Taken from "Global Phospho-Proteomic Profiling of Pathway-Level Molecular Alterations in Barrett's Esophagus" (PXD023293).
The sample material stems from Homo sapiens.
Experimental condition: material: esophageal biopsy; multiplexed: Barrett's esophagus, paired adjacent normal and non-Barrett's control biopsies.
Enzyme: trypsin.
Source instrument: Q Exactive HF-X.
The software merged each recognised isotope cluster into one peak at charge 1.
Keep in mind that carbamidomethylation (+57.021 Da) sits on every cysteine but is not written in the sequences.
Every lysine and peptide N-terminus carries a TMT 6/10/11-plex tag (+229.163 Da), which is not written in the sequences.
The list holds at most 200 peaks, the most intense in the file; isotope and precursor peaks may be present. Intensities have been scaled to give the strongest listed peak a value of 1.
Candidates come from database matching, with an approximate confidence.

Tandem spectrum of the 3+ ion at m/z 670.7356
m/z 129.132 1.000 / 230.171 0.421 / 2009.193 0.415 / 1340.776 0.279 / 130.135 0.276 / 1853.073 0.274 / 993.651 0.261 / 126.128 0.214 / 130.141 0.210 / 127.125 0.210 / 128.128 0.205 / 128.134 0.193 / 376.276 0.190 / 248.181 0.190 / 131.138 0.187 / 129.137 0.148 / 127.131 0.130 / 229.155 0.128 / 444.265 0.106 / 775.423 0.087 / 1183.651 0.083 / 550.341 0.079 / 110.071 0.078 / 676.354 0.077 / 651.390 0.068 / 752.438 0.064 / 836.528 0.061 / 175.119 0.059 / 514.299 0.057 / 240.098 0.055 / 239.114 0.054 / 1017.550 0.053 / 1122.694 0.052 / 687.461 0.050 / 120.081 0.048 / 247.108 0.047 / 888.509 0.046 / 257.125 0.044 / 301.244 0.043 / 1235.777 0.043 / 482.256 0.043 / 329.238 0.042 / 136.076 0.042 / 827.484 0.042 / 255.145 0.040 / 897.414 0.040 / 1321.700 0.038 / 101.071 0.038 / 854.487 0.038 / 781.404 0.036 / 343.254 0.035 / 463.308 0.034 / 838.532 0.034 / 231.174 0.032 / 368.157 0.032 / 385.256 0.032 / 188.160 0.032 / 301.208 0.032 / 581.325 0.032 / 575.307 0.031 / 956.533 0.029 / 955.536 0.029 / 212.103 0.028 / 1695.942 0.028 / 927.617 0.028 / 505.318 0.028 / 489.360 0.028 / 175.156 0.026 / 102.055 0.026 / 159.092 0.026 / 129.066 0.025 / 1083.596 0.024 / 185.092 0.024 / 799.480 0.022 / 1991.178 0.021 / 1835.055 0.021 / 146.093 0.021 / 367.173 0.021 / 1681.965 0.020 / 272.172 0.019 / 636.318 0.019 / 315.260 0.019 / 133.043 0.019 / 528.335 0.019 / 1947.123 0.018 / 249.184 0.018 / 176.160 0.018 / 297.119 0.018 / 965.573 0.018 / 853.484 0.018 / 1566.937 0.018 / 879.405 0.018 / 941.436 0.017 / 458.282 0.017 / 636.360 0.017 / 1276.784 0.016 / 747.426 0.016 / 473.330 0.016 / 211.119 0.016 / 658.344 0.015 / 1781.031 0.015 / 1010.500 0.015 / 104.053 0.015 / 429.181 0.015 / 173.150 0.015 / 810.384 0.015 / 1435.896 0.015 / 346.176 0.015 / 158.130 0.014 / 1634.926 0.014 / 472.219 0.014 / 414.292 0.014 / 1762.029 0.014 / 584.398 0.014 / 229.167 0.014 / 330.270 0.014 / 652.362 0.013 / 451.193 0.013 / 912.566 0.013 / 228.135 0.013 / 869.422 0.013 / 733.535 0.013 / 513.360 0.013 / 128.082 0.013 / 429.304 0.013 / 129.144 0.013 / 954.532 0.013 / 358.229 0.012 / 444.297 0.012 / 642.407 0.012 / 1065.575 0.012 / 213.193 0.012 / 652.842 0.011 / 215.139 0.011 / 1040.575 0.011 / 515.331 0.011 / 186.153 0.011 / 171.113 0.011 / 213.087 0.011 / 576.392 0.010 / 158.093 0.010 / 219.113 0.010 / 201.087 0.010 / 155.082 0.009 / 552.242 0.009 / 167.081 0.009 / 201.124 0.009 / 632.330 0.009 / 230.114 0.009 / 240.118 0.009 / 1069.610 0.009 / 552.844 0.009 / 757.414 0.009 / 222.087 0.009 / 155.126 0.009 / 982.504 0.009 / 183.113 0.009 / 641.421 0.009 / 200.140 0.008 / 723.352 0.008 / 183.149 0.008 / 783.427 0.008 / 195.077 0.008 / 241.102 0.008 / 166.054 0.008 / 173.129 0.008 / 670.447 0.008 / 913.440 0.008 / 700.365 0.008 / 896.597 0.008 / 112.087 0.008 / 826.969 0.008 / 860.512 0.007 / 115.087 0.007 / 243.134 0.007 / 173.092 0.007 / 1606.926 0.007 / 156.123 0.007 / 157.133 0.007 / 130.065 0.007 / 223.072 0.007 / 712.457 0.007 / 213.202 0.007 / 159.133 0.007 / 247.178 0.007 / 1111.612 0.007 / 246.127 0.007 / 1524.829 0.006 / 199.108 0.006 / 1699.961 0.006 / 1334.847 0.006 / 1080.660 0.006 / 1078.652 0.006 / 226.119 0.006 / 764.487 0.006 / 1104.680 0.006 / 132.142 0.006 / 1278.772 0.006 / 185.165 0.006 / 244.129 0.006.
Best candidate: VDMTVIEPYKK (prob. 99%)
Modifications: only the fixed ones | Chemical formula: C84[13C]12H159N16[15N]3O24S | Bonds covered: 10 of 10 | Protein: Bcl-2/adenovirus E1B 19 kDa-interacting protein 2-like protein (BNIPL, Q7Z465) | Observed mass: 2009.185 Da
Ion assignments: immonium E 102.055, immonium M 104.053, reporter 126.128, reporter 127.125, reporter 127.131, reporter 128.128, reporter 128.134, reporter 129.132, reporter 129.137, reporter 129.144, reporter 130.135, reporter 130.141, reporter 131.138, reporter iso1 132.142, immonium Y 136.076, intact tag 230.171, intact tag iso1 231.174, a1 301.244, b1 329.238, y1 376.276, b2 444.265, y5-H2O++ 552.844, b3 575.307, b4-H2O 658.344, b4 676.354, y2 733.535, a5 747.426, b5-H2O 757.414, b5 775.423, a6 860.512, b6 888.509, y3 896.597, y4 993.651, b7 1017.550, y5-H2O 1104.680, y5 1122.694, y6 1235.777, y7 1334.847, y8 1435.896, y9 1566.937, a10 1606.926, b10 1634.926, y10 1681.965